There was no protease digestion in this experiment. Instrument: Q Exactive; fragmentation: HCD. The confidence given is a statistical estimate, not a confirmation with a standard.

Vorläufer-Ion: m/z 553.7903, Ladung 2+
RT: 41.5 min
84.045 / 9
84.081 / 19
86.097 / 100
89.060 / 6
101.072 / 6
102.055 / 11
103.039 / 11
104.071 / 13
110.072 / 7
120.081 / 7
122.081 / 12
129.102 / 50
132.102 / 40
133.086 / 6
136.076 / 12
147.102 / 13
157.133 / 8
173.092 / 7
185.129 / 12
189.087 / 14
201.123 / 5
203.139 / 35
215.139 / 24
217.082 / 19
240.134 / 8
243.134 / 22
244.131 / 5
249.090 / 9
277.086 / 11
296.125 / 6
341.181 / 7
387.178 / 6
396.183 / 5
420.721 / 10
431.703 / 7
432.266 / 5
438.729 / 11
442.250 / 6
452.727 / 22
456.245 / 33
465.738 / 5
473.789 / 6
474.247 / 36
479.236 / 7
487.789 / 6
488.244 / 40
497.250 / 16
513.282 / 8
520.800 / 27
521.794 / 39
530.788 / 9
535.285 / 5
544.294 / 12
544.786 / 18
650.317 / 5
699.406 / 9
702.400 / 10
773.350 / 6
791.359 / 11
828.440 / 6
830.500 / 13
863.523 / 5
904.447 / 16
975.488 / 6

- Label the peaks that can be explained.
  m/z 132.102: y1
m/z 203.139: y2
m/z 702.400: y6
m/z 830.500: y7
m/z 277.086: b2
m/z 791.359: b6
m/z 396.183: b6++
m/z 904.447: b7
m/z 452.727: b7++
m/z 975.488: b8
m/z 488.244: b8++
m/z 185.129: y2-H2O
m/z 341.181: b3-CH4SO
m/z 773.350: b6-H2O
m/z 387.178: b6-H2O++
m/z 479.236: b8-H2O++
m/z 249.090: a2
m/z 521.794: prec-CH4SO++
m/z 544.786: prec-H2O++
m/z 84.045: immonium E-H2O
m/z 84.081: immonium K-NH3
m/z 86.097: immonium L/I
m/z 102.055: immonium E

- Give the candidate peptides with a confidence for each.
    M(+15.99)EKEKELAL, probability 0.95

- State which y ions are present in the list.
  y1, y2, y6 and y7.

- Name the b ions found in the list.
  b2, b6, b7 and b8.

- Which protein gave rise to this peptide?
  Centrosomal protein of 135 kDa (CEP135, Q66GS9), residues 567 to 575.

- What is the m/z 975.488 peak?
  The peak at m/z 975.488 comes from b8, that is, the first 8 residues (MEKEKELA), charge 1+.